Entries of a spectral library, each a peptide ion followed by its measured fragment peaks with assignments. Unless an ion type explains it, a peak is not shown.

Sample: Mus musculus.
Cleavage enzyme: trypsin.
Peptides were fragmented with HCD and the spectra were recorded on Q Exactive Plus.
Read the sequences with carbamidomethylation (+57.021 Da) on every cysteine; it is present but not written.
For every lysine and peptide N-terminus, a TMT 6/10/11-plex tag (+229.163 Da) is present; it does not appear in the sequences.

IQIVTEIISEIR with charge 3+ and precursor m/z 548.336
102.055 11 Imm-E
158.092 8 y1-NH3
175.118 32 y1
183.112 7 internal-VT-H2O
199.180 6 internal-II-CO
201.123 8 internal-VT
203.102 10 internal-TE-CO
213.086 5 internal-TE-H2O
215.139 7 internal-EI-CO
217.081 6 internal-SE
227.175 3 internal-II
230.169 21 tag ion
231.097 20 internal-TE
243.133 5 internal-EI
271.175 14 y2-NH3
288.202 44 y2
312.154 5 internal-VTE-H2O
315.258 7 a1
330.165 5 internal-VTE
343.253 23 b1
344.180 7 internal-TEI
417.245 8 y3
443.316 6 a2
471.311 100 b2
487.249 4 y4-NH3
504.276 36 y4
556.400 17 a3
567.371 2 b3-NH3
584.395 74 b3
617.359 46 y5
655.468 4 a4
683.462 24 b4
730.443 22 y6
766.498 14 b5-H2O
784.509 11 b5
859.484 8 y7
885.555 3 a6
895.541 7 b6-H2O
913.550 18 b6
960.532 21 y8
1026.631 3 b7
Conf.: 99%

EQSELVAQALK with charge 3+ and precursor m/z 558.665
101.071 9 Imm-Q
102.055 15 Imm-E
230.169 100 tag ion
245.180 26 y2^2+
359.212 7 b1
376.274 96 y1
487.269 18 b2
489.358 31 y2
560.395 16 y3
675.348 5 a4
703.343 31 b4
816.426 24 b5
915.496 7 b6
Conf.: 99%

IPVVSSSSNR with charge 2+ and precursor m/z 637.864
112.087 2 Imm-R-NH3
158.092 4 y1-NH3
169.133 8 internal-PV-CO
175.118 10 y1
197.127 8 internal-PV
230.169 100 tag ion
272.133 3 y2-NH3
289.160 1 y2
296.195 4 internal-PVV
315.258 39 a1
343.252 35 b1
359.166 2 y3-NH3
383.227 1 internal-PVVS
539.373 4 b3
550.255 1 y5
628.857 2 precursor-H2O^2+
629.355 2 precursor-NH3^2+
736.354 4 y7
835.419 2 y8
914.465 3 y9-H2O
915.451 4 y9-NH3
932.474 46 y9
Conf.: 99%

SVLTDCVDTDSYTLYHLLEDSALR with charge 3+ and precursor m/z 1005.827
110.071 78 Imm-H
133.043 18 Imm-C(cam)
136.075 100 Imm-Y
175.118 54 y1
199.071 8 internal-TD-H2O
215.102 5 internal-VD
215.139 4 internal-LT
217.081 19 internal-TD
223.155 16 internal-HL-CO
230.169 53 tag ion
251.149 22 internal-HL
273.134 8 internal-YH-CO
288.202 7 y2
301.129 20 internal-YH
317.202 24 b1
334.138 14 internal-SYT-H2O
352.149 11 internal-SYT
375.133 9 internal-DCV
388.275 13 a2
414.211 18 internal-LYH
416.269 33 b2
446.271 85 y4
527.287 16 y9^2+
529.354 55 b3
561.296 22 y5
630.400 29 b4
690.339 24 y6
745.426 67 b5
803.422 62 y7
877.459 11 a6
905.455 45 b6
916.506 66 y8
1053.565 60 y9
1119.550 30 b8
1216.628 42 y10
1220.593 8 b9
1329.713 14 y11
1335.625 22 b10
1404.649 13 b11-H2O
1422.651 12 b11
1430.759 14 y12
2011.951 4 y17
Conf.: 99%

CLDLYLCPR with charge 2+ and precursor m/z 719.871
112.087 5 Imm-R-NH3
133.042 12 Imm-C(cam)
136.075 36 Imm-Y
158.092 8 y1-NH3
175.118 25 y1
230.169 100 tag ion
255.144 24 y2-NH3
272.170 13 y2
362.204 13 a1
390.198 18 b1
415.173 9 y3-NH3
503.282 4 b2
618.308 37 b3
731.392 24 b4
821.429 25 y6
866.461 4 a5
894.454 19 b5
1007.537 9 b6
1049.537 5 y8
Conf.: 99%